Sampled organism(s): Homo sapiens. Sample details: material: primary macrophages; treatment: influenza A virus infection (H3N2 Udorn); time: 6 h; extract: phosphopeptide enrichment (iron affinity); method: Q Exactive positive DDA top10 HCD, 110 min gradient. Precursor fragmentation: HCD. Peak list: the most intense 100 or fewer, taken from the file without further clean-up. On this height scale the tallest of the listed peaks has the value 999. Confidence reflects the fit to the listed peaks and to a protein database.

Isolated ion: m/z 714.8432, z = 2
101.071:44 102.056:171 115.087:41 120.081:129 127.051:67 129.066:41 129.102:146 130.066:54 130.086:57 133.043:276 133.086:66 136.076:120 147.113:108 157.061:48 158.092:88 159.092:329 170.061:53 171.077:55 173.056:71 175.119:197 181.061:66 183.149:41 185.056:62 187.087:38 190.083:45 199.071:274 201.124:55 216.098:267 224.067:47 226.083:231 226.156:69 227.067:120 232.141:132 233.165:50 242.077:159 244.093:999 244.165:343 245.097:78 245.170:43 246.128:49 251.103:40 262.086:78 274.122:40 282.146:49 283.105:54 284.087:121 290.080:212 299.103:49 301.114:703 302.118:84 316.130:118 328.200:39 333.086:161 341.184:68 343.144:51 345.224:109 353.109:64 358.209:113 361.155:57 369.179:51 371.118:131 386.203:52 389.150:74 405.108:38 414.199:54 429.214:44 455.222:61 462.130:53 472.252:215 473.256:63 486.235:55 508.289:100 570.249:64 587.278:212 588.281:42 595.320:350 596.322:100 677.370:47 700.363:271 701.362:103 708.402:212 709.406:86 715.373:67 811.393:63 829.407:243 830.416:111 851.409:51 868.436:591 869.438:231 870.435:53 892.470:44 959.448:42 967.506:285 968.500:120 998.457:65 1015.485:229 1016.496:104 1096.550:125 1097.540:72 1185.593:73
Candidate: NEGLWEIDNNPK (99%)
Modifications: none; Theoretical neutral mass: 1427.6681 Da; Precursor mass error: +2.6 ppm; Protein: PC4 and SFRS1-interacting protein (PSIP1, O75475); Species: Homo sapiens
Annotation: 244.09 = b2+; 301.11 = b3+; 244.17 = y2+; 159.09 = immonium W; 700.36 = y6+; 216.10 = a2+; 829.41 = y7+; 226.08 = b2-H2O+; 1015.49 = y8+; 472.25 = y4+; 587.28 = y5+; 102.06 = immonium E; 129.10 = y1-H2O+; 284.09 = b3-NH3+; 227.07 = b2-NH3+; 316.13 = internal WE; 358.21 = y3+; 830.42 = y7+ isotope; 147.11 = y1+; 1016.50 = y8+ isotope; 701.36 = y6+ isotope; 302.12 = b3+ isotope; 245.10 = b2+ isotope; 1185.59 = y10+; 226.16 = y2-H2O+; 341.18 = y3-NH3+; 998.46 = y8-NH3+; 570.25 = y5-NH3+; 473.26 = y4+ isotope; 811.39 = y7-H2O+; 455.22 = y4-NH3+; 130.09 = y1-NH3+; 486.24 = internal EGLW; 414.20 = b4+; 283.11 = b3-H2O+; 386.20 = a4+; 429.21 = internal LWE; 245.17 = y2+ isotope; 588.28 = y5+ isotope